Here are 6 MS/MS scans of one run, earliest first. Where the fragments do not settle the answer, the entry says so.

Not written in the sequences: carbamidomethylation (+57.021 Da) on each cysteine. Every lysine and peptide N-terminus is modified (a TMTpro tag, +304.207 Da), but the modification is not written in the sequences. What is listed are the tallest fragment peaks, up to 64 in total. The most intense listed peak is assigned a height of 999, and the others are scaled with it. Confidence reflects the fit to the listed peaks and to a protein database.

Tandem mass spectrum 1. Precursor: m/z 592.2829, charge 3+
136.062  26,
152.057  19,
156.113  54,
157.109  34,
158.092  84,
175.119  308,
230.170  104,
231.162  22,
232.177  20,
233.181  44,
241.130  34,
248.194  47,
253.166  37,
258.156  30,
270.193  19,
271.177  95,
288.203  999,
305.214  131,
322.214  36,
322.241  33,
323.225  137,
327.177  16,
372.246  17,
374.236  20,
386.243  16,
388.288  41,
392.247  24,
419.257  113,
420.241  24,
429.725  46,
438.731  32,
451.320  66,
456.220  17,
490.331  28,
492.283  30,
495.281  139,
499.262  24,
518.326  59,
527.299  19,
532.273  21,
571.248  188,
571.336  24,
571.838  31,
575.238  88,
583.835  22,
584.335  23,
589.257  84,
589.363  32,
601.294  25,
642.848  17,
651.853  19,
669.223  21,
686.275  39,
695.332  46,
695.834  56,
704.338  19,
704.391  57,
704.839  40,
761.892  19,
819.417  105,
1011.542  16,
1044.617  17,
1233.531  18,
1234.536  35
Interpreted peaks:
  157.109 y1-H2O
  158.092 y1-NH3
  175.119 y1
  258.156 internal-TR
  270.193 y2-H2O
  271.177 y2-NH3
  288.203 y2
  305.214 cleaved tag
  419.257 b1
  429.725 y7-H3PO4^2
  490.331 a2
  518.326 b2
  532.273 y4
  589.363 b3
  601.294 y5-H3PO4
  695.332 b10-H3PO4^2
  695.834 b10-H3PO4^2 iso1
  704.391 b4
  819.417 b5
ID: NVADDTRS(ph)EDLR (probable); or NVADDT(ph)RSEDLR (outside chance)
Localization is not certain.
PTMs: phosphorylation on S8
Bond coverage: 8 of 11
Order not fixed by the main ion series: T6-S8, E9-D10

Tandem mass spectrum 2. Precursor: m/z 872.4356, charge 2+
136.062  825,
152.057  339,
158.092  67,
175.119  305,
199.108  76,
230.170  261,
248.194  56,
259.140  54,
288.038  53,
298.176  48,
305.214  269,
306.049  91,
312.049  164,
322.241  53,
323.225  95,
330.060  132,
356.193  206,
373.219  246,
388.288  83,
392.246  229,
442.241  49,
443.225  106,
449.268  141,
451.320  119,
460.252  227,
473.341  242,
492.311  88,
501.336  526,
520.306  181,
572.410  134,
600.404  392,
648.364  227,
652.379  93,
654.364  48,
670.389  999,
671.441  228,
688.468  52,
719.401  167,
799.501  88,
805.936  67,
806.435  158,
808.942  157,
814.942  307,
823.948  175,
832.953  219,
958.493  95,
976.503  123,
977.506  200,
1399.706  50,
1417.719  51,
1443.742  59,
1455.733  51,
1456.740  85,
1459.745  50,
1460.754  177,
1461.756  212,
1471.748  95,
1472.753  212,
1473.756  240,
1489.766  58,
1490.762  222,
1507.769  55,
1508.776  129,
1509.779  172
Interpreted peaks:
  158.092 y1-NH3
  175.119 y1
  259.140 y2-NH3
  298.176 internal-PLS
  305.214 cleaved tag
  356.193 y3-NH3
  373.219 y3
  392.246 b1
  442.241 y4-H2O
  443.225 y4-NH3
  449.268 b2
  460.252 y4
  492.311 a3
  520.306 b3
  648.364 b4
  652.379 y6-H2O
  670.389 y6
  719.401 b5
  806.435 b6
  976.503 b8-H3PO4
ID: SGAQASST(ph)PLSPTR (favoured); or SGAQASS(ph)TPLSPTR (outside chance)
Localization is not certain.

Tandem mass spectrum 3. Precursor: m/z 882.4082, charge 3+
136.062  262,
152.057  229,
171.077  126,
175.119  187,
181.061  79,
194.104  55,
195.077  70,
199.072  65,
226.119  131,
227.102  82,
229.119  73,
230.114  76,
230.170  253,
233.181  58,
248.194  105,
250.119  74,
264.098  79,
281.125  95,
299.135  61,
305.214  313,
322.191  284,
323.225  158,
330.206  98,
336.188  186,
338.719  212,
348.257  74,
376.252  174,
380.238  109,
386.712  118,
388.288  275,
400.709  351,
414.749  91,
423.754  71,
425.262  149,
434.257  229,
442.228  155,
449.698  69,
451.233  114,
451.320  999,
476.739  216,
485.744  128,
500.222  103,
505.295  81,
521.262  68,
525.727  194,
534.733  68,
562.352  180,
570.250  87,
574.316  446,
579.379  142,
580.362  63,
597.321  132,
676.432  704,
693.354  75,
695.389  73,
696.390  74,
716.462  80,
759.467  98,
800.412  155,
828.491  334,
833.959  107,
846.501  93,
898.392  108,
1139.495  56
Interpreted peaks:
  305.214 cleaved tag
  330.206 y3-NH3^2
  338.719 y3^2
  348.257 a1
  376.252 b1
  380.238 y4-H3PO4^2
  423.754 y5-H3PO4^2
  451.320 y1
  505.295 b2
  562.352 y2-NH3
  574.316 b3-H3PO4
  579.379 y2
  676.432 y3
  759.467 y4-H3PO4
  800.412 b5-H3PO4
  846.501 y5-H3PO4
  898.392 b5
  1139.495 b8-H2O
ID: AES(ph)PETSAVESTQST(ph)PQK (uncertain); or AES(ph)PETS(ph)AVESTQSTPQK (outside chance)
Localization is not certain.

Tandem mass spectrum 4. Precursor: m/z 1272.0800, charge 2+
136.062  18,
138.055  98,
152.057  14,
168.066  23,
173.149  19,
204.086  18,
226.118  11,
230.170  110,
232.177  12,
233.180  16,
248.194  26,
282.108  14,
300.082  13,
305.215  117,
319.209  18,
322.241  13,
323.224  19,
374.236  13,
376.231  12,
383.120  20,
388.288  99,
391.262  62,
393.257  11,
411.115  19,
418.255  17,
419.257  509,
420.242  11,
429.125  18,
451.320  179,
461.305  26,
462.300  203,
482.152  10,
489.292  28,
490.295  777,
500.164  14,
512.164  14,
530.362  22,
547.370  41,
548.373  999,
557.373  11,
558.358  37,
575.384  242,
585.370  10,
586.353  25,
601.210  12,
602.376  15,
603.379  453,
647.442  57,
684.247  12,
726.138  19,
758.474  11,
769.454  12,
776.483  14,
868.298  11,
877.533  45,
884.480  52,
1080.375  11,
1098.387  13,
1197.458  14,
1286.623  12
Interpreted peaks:
  305.215 cleaved tag
  391.262 a1
  419.257 b1
  451.320 y1
  462.300 a2
  490.295 b2
  530.362 y2-H2O
  548.373 y2
  575.384 a3
  585.370 b3-H2O
  586.353 b3-NH3
  603.379 b3
  647.442 y3
  758.474 y4-H2O
  769.454 b5-H3PO4
  776.483 y4
  877.533 y5
  884.480 b6-H3PO4
  1286.623 b10-H3PO4
ID: NAIPS(ph)DSEADS(ph)DTEVPK (favoured); or NAIPSDS(ph)EADS(ph)DTEVPK (outside chance)
Localization is not certain.

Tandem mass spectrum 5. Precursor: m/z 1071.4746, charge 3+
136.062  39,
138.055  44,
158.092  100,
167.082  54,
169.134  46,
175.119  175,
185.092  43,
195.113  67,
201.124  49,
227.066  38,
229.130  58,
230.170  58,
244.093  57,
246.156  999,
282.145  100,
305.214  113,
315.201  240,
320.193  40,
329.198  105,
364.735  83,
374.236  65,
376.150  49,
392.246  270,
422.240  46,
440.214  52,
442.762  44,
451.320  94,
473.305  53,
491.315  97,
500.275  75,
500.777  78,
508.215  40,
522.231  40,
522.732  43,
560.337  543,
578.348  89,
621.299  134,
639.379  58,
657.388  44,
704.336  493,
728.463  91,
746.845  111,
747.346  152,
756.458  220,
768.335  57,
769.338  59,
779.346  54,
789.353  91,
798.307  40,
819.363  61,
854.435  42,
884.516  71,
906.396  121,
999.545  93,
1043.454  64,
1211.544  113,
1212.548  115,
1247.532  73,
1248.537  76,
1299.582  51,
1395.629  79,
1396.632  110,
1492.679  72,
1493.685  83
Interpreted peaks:
  158.092 y1-NH3
  167.082 internal-PS-H2O
  175.119 y1
  185.092 internal-PS
  195.113 internal-PP
  229.130 y2-NH3
  244.093 internal-QD
  246.156 y2
  282.145 internal-PPS
  305.214 cleaved tag
  376.150 internal-PYD
  392.246 b1
  440.214 internal-PVQD
  473.305 b2-H2O
  491.315 b2
  508.215 internal-PAHSD
  560.337 b3-H3PO4
  621.299 y5
  657.388 b4-H3PO4
  704.336 y6-CH4SO
  756.458 b5-H3PO4
  768.335 y6
  819.363 y7-CH4SO
  854.435 b5
  884.516 b6-H3PO4
  906.396 y8-CH4SO
  999.545 b7-H3PO4
  1043.454 y9-CH4SO
  1211.544 y11-CH4SO
  1212.548 y11-CH4SO iso1
  1395.629 y13-CH4SO
  1396.632 y13-CH4SO iso1
  1492.679 y14-CH4SO
  1493.685 y14-CH4SO iso1
ID: SVS(ph)PVQDLDDDTPPSPAHSDM(ox)PYDAR (probable)
PTMs: phosphorylation on S3 and oxidation on M21
Bond coverage: 7 of 25
Order not fixed by the main ion series: S3-V5, Q6-D20, P22-D24

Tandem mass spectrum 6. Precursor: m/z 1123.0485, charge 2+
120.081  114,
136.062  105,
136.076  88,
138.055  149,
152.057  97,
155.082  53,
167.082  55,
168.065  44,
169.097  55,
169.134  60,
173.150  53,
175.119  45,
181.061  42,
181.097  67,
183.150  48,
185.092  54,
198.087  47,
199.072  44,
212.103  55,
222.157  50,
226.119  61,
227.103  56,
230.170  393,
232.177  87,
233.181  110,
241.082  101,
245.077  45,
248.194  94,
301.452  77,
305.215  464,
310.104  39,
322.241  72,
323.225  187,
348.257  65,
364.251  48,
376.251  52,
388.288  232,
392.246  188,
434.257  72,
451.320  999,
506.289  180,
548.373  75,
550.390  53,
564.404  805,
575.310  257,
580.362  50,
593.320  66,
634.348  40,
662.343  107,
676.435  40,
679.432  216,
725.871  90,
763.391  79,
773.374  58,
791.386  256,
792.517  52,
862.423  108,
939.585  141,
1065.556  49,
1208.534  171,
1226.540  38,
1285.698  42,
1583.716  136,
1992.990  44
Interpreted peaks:
  120.081 imm(F)
  305.215 cleaved tag
  364.251 a1
  392.246 b1
  451.320 y1
  506.289 b2
  564.404 y2
  575.310 b3-H2O
  593.320 b3
  634.348 y9-H2O^2
  662.343 b4-H3PO4
  679.432 y3
  791.386 b5-H3PO4
  792.517 y4
  862.423 b6-H3PO4
  939.585 y5
  1208.534 b10-H3PO4
  1285.698 y9
  1583.716 b13-H3PO4
ID: SNSS(ph)EASSGDFLDLK (probable); or SNS(ph)SEASSGDFLDLK (outside chance)
Localization is not certain.
PTMs: phosphorylation on S4
Bond coverage: 9 of 14
Order not fixed by the main ion series: S4-A6, S7-D10

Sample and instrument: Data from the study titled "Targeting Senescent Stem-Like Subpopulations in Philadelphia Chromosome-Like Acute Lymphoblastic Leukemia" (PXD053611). Organism(s): Mus musculus. The study looks for mechanisms of therapeutic escape in CRLF2-rearranged Ph-like acute lymphoblastic leukemia patient-derived xenografts treated in vivo with the JAK inhibitor ruxolitinib. Leukemia cells harvested at five treatment timepoints from two xenograft models were combined in one TMT16 phosphoproteomics pool. The pool was fractionated, and each run is one fraction. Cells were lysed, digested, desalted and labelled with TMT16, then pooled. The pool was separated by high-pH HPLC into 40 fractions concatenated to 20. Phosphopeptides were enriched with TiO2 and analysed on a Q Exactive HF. Recorded for this sample: run type: fraction series; material: leukemia cells from xenograft; health: CRLF2-rearranged Ph-like B-cell acute lymphoblastic leukemia; treatment: ruxolitinib in vivo; extract: TiO2 phosphopeptide enrichment; mixed channels: ruxolitinib 0, 3, 7, 28, 56 days in two xenograft models; fraction: 7. Digestion protease: trypsin. Instrument = Q Exactive HF; fragmentation = HCD.